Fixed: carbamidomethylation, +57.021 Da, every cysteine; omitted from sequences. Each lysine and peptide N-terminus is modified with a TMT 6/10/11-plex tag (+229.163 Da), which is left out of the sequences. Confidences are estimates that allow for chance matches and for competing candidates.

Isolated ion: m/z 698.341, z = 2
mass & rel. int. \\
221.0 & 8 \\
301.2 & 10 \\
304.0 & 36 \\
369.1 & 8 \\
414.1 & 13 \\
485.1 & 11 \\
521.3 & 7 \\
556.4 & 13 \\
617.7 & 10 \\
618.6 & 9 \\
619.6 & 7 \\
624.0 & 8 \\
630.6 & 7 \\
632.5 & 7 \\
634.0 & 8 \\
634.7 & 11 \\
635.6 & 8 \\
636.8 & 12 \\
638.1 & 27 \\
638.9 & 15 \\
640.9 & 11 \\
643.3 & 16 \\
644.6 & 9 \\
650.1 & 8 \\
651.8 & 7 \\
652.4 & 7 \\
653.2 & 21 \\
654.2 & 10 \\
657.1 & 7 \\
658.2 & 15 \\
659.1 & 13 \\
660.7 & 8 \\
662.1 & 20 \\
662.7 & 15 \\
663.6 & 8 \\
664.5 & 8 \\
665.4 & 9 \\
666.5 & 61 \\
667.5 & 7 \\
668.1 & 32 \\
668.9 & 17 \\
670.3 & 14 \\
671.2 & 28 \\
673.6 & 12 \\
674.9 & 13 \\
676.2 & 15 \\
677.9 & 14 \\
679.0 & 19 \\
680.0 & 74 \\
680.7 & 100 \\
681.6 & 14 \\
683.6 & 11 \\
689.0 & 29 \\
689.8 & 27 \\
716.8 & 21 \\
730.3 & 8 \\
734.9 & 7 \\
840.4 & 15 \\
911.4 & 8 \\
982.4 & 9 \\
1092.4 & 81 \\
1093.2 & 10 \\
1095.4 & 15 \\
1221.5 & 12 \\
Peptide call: ALAASCSSDER (high, 99%)
Mods: only the fixed ones; Calculated mass: 1394.6663 Da; Share of listed intensity explained: 22%; Species: Saccharomyces cerevisiae; Measured neutral mass: 1394.667 Da; Order not shown by the fragments: C6-D9
Ions assigned:
* 304.0 = y2
* 840.4 = y7
* 911.4 = y8
* 982.4 = y9
* 1095.4 = y10
* 301.2 = b1
* 414.1 = b2
* 485.1 = b3
* 556.4 = b4
* 643.3 = b5
* 1092.4 = b9
* 1221.5 = b10

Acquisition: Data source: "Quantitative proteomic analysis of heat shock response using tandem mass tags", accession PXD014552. Material from Saccharomyces cerevisiae was analysed. Sample conditions: run type: fraction series; method: TMT 2-plex, multinotch SPS-MS3, Orbitrap Fusion; fraction: fraction 13. The fragment scans are low resolution (about ±0.5 m/z).